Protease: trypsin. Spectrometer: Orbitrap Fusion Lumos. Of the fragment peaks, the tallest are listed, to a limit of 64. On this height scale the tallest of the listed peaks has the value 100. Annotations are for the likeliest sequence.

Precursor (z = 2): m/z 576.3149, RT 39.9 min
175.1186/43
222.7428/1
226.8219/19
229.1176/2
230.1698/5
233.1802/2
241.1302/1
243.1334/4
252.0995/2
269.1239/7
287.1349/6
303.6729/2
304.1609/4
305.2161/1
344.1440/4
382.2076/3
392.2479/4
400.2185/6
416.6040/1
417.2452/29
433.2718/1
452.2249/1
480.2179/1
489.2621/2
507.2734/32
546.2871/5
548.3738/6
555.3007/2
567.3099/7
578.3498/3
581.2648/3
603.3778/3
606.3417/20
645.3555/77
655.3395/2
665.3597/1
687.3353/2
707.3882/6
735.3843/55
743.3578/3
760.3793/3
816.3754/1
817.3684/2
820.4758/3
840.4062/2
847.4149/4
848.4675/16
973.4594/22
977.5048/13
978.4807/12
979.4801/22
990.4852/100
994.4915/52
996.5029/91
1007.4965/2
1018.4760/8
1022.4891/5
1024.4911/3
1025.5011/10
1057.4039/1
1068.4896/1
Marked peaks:
y1 175.1186
internal-VE 229.1176
internal-EL 243.1334
y2-17 287.1349
y2 304.1609
whole tag 305.2161
internal-DVE 344.1440
b1 392.2479
y3-17 400.2185
y3 417.2452
b2-18 489.2621
b2 507.2734
y4 546.2871
precursor-18^2 567.3099
a3 578.3498
b3 606.3417
y5 645.3555
a4 707.3882
b4 735.3843
y6-17 743.3578
y6 760.3793
a5 820.4758
b5 848.4675
b6 977.5048
Ranked matches:
- [TMTpro]-SDVELER: 99%
Mods: a TMTpro tag on the N-terminus | Chemical formula: C42[13C]7H83N11[15N]2O18 | Calculated monoisotopic mass: 1150.6155 Da | Matched intensity: 46% | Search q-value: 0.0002 | Precursor neutral mass: 1150.615 Da